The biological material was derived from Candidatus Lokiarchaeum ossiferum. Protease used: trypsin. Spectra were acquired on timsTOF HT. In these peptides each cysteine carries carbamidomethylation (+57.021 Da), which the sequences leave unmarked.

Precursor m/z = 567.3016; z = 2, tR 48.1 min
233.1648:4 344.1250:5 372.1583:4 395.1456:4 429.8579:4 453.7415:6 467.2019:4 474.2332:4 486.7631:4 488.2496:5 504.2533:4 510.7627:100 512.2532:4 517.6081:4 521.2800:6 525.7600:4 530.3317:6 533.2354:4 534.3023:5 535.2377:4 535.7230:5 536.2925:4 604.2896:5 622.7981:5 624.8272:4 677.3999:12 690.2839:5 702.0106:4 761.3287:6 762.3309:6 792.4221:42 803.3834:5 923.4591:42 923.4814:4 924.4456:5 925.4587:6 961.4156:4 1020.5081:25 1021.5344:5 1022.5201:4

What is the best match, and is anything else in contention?
IPMDFAQALK, 99%

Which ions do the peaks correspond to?
y5 (530.3317), y6 (677.3999), y7 (792.4221), y8 (923.4591), y9 (1020.5081), y9^2+ (510.7627), b5 (604.2896), b7 (803.3834), internal PMD (344.1250)